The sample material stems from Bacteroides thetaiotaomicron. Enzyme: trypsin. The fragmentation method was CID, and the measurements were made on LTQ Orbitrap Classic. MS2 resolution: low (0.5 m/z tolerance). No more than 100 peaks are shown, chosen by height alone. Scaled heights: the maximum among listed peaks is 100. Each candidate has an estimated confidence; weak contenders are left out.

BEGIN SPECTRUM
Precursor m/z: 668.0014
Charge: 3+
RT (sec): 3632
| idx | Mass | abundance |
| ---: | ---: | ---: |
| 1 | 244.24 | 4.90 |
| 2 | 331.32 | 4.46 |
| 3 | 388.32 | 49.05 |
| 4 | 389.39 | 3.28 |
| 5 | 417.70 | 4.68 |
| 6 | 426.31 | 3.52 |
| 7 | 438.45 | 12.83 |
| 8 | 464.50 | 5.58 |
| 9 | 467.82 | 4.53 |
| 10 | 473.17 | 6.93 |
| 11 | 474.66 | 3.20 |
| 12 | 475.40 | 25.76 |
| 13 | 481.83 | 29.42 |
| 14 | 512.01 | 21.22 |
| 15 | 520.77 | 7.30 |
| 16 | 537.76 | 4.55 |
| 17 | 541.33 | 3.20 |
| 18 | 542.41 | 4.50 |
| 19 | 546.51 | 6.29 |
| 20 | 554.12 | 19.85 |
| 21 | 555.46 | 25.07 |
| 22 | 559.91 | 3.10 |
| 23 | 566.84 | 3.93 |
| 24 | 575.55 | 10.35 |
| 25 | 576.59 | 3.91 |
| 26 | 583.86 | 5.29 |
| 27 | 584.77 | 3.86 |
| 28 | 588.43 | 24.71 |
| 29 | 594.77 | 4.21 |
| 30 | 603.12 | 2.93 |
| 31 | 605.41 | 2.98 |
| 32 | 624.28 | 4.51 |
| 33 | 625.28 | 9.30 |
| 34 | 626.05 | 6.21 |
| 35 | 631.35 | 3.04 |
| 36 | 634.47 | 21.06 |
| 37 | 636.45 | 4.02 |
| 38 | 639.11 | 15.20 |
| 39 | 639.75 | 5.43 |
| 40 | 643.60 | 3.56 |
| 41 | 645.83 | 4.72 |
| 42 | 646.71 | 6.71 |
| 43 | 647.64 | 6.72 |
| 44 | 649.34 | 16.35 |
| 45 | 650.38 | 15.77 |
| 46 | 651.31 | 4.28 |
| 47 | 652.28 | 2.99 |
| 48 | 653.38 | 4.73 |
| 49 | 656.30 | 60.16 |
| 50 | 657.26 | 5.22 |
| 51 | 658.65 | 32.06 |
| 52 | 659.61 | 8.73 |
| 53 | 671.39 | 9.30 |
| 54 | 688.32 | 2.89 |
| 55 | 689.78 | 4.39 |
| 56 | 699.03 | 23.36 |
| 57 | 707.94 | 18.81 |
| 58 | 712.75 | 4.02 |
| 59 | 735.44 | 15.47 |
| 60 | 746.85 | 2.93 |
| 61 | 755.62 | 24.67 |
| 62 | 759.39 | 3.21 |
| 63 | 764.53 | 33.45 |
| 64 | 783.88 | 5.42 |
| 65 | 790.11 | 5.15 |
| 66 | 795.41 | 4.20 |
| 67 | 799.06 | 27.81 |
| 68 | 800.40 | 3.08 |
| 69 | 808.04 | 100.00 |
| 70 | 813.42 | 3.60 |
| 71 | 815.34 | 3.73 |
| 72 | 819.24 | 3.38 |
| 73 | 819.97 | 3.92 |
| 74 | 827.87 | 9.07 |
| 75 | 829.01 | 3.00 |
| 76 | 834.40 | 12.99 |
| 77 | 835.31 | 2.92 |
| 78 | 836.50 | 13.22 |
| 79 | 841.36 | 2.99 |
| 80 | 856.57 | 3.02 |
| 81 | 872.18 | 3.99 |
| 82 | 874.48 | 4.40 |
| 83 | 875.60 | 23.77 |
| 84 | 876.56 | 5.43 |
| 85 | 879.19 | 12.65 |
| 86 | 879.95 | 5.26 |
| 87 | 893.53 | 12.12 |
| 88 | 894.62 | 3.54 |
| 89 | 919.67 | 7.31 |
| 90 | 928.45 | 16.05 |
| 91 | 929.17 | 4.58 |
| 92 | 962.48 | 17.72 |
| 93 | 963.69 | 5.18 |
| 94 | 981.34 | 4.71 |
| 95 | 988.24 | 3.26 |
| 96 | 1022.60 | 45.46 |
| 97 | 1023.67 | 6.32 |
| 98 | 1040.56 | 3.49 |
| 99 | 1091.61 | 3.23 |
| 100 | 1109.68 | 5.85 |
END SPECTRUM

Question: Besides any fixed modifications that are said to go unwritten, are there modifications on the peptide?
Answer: No reportable modification.

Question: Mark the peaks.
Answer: 331.32 y_3, 388.32 y_4, 389.39 y_4 isotope, 438.45 y_9-H2O^2+, 475.40 y_5, 481.83 b_8^2+, 512.01 y_10-H2O^2+, 542.41 b_5, 555.46 b_9^2+, 583.86 b_10^2+, 588.43 y_6, 634.47 b_11^2+, 653.38 b_6-H2O, 671.39 b_6, 699.03 b_12-H2O^2+, 707.94 b_12^2+, 735.44 y_7, 755.62 b_13-H2O^2+, 764.53 b_13^2+, 799.06 b_14-H2O^2+, 808.04 b_14^2+, 834.40 b_7, 835.31 b_7 isotope, 836.50 y_8, 893.53 y_9, 894.62 y_9 isotope, 928.45 b_17^2+ or y_17-H2O^2+, 962.48 b_8, 1040.56 y_10, 1091.61 b_9-H2O, 1109.68 b_9

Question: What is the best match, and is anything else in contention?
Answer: KLDGQEYQFGTFISGPSK [near certain]

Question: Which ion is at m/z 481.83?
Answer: It is b_8^2+ at m/z 481.83: the first 8 residues (KLDGQEYQ), charge 2+.

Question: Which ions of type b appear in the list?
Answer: b5, b6, b7, b8, b9, b10, b11, b12, b13 and b14.